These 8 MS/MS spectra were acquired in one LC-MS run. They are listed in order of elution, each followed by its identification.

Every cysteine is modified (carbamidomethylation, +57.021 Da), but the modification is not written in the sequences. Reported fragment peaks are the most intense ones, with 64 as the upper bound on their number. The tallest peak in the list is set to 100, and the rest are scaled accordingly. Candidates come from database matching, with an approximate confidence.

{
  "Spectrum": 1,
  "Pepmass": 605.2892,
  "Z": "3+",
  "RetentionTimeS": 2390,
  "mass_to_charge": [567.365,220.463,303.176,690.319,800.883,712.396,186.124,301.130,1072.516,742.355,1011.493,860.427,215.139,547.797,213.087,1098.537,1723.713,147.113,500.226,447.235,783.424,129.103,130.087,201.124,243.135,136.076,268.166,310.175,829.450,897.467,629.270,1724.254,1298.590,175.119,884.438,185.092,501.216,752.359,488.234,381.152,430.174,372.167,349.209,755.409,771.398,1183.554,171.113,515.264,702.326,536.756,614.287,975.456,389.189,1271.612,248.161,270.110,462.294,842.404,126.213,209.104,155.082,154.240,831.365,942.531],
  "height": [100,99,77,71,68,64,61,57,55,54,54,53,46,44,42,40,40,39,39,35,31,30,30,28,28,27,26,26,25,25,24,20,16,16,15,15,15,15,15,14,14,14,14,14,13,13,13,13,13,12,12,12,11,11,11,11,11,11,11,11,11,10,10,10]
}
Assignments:
147.113: y1
310.175: y2
447.235: y3
690.319: y5
860.427: y7
975.456: y8
488.234: y8++
1072.516: y9
536.756: y9++
1271.612: y11
243.135: b2
614.287: b5
742.355: b6
129.103: y1-H2O
130.087: y1-NH3
842.404: y7-H2O
1183.554: y10-NH3
215.139: a2
270.110: int. PDG
372.167: int. YHA
381.152: int. NEH
430.174: int. EYH
500.226: int. YHAQ
136.076: Imm-Y
Match: IEYHAQPDGINEHYK
How sure: confident, 99%
Mass error: +1.5 ppm; Share of listed intensity explained: 36%; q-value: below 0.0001

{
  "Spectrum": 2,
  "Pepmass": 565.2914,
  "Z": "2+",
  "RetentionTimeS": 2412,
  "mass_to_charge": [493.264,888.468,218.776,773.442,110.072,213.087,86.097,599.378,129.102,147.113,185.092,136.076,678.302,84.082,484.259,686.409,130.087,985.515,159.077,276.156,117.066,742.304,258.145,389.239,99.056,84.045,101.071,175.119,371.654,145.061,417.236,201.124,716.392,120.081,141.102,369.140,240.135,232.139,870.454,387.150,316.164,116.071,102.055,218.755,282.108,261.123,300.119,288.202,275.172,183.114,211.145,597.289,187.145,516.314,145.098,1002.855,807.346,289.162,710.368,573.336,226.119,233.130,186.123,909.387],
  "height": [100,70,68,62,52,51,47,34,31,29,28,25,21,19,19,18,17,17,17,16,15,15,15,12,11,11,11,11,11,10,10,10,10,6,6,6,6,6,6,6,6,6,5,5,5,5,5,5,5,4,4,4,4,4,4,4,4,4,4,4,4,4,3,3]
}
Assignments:
147.113: y1
276.156: y2
389.239: y3
599.378: y5
686.409: y6
773.442: y7
888.468: y8
985.515: y9
493.264: y9++
145.061: b2
129.102: y1-H2O
130.087: y1-NH3
258.145: y2-H2O
870.454: y8-H2O
484.259: y9-H2O++
117.066: a2
185.092: int. SP
211.145: int. PL
213.087: int. PD
282.108: int. SPD-H2O
300.119: int. SPD
387.150: int. SPDS
597.289: int. PDSSPL
84.045: Imm-E-H2O
84.082: Imm-K-NH3
86.097: Imm-L/I
102.055: Imm-E
Match: GSPDSSPLLEK
How sure: confident, 99%
Mass error: +1.8 ppm; Share of listed intensity explained: 63%; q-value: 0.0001

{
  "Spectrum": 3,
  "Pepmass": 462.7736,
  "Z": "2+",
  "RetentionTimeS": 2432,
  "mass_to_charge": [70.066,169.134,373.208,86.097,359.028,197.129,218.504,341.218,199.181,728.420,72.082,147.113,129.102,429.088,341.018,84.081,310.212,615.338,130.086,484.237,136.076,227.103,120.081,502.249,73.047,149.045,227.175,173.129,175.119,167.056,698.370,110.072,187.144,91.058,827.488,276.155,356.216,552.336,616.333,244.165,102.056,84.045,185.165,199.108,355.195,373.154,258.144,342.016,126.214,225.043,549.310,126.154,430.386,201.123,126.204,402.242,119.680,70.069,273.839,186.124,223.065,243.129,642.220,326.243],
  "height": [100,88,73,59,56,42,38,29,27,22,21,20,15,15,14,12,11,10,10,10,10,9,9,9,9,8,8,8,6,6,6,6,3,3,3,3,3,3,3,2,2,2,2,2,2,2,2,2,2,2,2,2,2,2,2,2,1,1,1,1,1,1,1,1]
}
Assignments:
147.113: y1
276.155: y2
373.208: y3
502.249: y4
615.338: y5
728.420: y6
827.488: y7
197.129: b2
310.212: b3
552.336: b5
129.102: y1-H2O
130.086: y1-NH3
258.144: y2-H2O
355.195: y3-H2O
484.237: y4-H2O
169.134: a2
199.108: int. EP-CO
199.181: int. II-CO
227.103: int. EP
227.175: int. II
326.243: int. VII
356.216: int. IIE
70.066: Imm-P
72.082: Imm-V
84.045: Imm-E-H2O
84.081: Imm-K-NH3
86.097: Imm-L/I
102.056: Imm-E
Match: PVIIEPEK
How sure: probable, 90%
Mass error: -0.1 ppm; Share of listed intensity explained: 69%

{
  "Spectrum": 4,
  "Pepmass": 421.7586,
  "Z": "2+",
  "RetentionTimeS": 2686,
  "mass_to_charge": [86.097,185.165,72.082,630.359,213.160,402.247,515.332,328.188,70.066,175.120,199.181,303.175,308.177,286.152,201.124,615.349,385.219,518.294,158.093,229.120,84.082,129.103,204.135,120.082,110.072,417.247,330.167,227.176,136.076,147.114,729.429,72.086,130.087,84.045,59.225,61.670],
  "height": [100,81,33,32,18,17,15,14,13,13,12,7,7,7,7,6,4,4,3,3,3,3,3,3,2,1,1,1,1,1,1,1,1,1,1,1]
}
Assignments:
175.120: y1
303.175: y3
402.247: y4
515.332: y5
630.359: y6
729.429: y7
213.160: b2
328.188: b3
158.093: y1-NH3
286.152: y3-NH3
385.219: y4-NH3
185.165: a2
201.124: int. DI-CO
229.120: int. DI
72.082: Imm-V
86.097: Imm-L/I
Match: LVDIVGAR
How sure: confident, 99%
Mass error: +0.6 ppm; Share of listed intensity explained: 84%; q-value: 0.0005

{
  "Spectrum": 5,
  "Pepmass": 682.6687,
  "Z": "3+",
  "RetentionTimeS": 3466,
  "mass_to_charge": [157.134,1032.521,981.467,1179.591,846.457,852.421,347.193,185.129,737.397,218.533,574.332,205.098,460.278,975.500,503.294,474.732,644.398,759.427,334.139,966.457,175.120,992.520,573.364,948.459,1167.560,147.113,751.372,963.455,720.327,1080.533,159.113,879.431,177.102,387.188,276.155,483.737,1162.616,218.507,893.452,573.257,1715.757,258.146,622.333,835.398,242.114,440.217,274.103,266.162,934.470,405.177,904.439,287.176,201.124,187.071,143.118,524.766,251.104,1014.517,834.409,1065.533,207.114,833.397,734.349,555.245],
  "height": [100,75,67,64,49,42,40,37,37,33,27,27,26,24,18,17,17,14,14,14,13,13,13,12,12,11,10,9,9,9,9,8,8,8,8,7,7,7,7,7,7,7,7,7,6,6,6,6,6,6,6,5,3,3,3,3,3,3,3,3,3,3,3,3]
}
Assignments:
175.120: y1
503.294: y4
574.332: y5
737.397: y6
852.421: y7
981.467: y8
1080.533: y9
1167.560: y10
266.162: b2
622.333: b5
751.372: b6
879.431: b7
440.217: b7++
966.457: b8
483.737: b8++
1065.533: b9
834.409: y7-H2O
835.398: y7-NH3
963.455: y8-H2O
734.349: b6-NH3
948.459: b8-H2O
474.732: b8-H2O++
Match: KHENLEQSVEDYANTIR
How sure: confident, 99%
Mass error: +1.4 ppm; Share of listed intensity explained: 32%; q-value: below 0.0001
Likely also present: AIFGESDALIAEK, 2+, precursor 682.36. Ions: y1 147.113, b2 185.129, y2 276.155, y3 347.193, y4 460.278, y5 573.364, y6 644.398, y7 759.427, y8 846.457, b9 904.439, y9 975.500, y10 1032.521, y11 1179.591

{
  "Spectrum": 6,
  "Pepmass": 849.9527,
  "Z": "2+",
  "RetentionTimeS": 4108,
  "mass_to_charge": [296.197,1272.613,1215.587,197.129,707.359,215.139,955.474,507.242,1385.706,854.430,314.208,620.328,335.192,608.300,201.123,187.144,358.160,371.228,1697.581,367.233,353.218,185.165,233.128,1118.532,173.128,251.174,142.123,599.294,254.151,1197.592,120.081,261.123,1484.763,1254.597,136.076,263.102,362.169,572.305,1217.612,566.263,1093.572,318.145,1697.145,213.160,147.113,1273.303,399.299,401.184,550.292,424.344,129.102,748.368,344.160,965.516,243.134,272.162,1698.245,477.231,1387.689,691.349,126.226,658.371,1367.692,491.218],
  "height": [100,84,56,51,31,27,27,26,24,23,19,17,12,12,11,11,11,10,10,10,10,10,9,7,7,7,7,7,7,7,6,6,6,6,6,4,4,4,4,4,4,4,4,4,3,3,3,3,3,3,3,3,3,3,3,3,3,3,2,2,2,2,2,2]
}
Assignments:
147.113: y1
335.192: y3
507.242: y5
620.328: y6
707.359: y7
854.430: y8
955.474: y9
1118.532: y10
1215.587: y11
608.300: y11++
1272.613: y12
1385.706: y13
1484.763: y14
215.139: b2
314.208: b3
129.102: y1-H2O
1197.592: y11-H2O
599.294: y11-H2O++
1254.597: y12-H2O
1367.692: y13-H2O
197.129: b2-H2O
296.197: b3-H2O
187.144: a2
173.128: int. TV-CO
185.165: int. VL-CO
201.123: int. TV
213.160: int. VL
233.128: int. PY-CO
261.123: int. PY
318.145: int. GPY
344.160: int. PYT-H2O
362.169: int. PYT
367.233: int. VLGP
371.228: int. TVLG
120.081: Imm-F
136.076: Imm-Y
Match: ITVLGPYTFSIGDTSK
How sure: confident, 99%
Mass error: +1.9 ppm; Share of listed intensity explained: 85%; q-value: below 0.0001

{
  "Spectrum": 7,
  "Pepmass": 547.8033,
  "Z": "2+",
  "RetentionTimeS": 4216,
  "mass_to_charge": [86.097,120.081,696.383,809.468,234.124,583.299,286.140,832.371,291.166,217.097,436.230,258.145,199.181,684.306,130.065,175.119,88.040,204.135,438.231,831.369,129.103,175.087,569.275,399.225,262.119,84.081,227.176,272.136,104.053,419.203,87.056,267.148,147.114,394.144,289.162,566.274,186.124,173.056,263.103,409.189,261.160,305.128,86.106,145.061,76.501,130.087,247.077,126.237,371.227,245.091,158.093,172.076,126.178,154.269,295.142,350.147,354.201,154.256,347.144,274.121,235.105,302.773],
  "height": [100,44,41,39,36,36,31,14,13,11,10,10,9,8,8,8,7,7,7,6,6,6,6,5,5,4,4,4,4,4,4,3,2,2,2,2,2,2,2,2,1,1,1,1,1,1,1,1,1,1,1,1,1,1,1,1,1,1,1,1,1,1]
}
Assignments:
175.119: y1
289.162: y2
436.230: y3
583.299: y4
696.383: y5
809.468: y6
173.056: b2
286.140: b3
399.225: b4
158.093: y1-NH3
272.136: y2-NH3
419.203: y3-NH3
566.274: y4-NH3
88.040: a1
145.061: a2
258.145: a3
371.227: a4
199.181: int. II-CO
227.176: int. II
261.160: int. LF
267.148: int. FF-CO
295.142: int. FF
86.097: Imm-L/I
87.056: Imm-N
120.081: Imm-F
Match: DGIILFFNR
How sure: confident, 99%
Mass error: +0.0 ppm; Share of listed intensity explained: 68%; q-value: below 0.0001
Likely also present: NFFDMFSGK, 2+, precursor 546.74. Ions: y1 147.114, y2 204.135, b2 262.119, y3 291.166, b3 409.189, y4 438.231, y5 569.275, y6 684.306, y7 831.369

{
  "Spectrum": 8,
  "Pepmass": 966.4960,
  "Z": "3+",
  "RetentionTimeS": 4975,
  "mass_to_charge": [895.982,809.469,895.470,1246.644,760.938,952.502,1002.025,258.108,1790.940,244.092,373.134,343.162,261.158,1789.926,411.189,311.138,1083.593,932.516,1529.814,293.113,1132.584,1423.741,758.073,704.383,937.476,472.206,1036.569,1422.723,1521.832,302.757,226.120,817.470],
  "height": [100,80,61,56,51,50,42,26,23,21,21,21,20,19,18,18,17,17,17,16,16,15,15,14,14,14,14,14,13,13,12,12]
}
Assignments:
261.158: y2
704.383: y7
817.470: y8
1083.593: y10
1246.644: y11
1529.814: y14
1789.926: y16
895.470: y16++
952.502: y17++
1002.025: y18++
343.162: b3
472.206: b4
373.134: int. DQE
1790.940: y16 isotope
Match: VDQEYFLVNPYGLLYHEITASALNK
How sure: probable, 90%
Mass error: +0.5 ppm; Share of listed intensity explained: 45%; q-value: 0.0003

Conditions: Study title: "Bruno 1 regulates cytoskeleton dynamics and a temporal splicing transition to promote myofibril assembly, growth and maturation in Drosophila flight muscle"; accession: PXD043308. The sample was sourced from Drosophila melanogaster. Sample details: material: flight muscle. Peptides were generated by digestion with trypsin. Data were collected with HCD fragmentation on Q Exactive HF.